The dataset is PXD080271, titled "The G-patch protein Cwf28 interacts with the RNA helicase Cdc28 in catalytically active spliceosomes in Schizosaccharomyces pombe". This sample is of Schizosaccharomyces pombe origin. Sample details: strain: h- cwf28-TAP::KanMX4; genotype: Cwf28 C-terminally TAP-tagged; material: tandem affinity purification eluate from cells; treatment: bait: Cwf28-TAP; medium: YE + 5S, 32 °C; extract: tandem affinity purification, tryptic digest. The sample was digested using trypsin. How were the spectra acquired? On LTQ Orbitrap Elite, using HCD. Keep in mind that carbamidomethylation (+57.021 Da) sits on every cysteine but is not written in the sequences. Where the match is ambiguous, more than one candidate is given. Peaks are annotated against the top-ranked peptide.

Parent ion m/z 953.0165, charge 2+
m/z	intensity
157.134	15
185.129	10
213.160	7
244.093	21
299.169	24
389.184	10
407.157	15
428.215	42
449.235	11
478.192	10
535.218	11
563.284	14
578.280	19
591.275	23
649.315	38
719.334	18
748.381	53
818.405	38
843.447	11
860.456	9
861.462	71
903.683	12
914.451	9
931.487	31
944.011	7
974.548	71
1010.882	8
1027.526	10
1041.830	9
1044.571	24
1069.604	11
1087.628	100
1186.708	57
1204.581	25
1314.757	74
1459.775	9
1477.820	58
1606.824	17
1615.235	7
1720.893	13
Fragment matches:
m/z 449.235: y5
m/z 578.280: y6
m/z 649.315: y7
m/z 748.381: y8
m/z 861.462: y9
m/z 974.548: y10
m/z 1087.628: y11
m/z 1186.708: y12
m/z 1314.757: y13
m/z 1477.820: y14
m/z 1720.893: y16
m/z 185.129: b2
m/z 299.169: b3
m/z 428.215: b4
m/z 591.275: b5
m/z 719.334: b6
m/z 818.405: b7
m/z 931.487: b8
m/z 1044.571: b9
m/z 843.447: y9-H2O
m/z 914.451: b8-NH3
m/z 1027.526: b9-NH3
m/z 157.134: a2
m/z 563.284: a5
m/z 944.011: precursor-H2O++
m/z 213.160: internal VL
m/z 244.093: internal NE
m/z 407.157: internal NEY
Best match: AINEYQVLLIVAETGSGK
Estimated confidence: 99%
Modified residues: none | Chemical formula: C85H141N21O28 | Calculated mass: 1904.0255 Da | Matched intensity: 87% | Backbone bonds with an ion: 12 of 17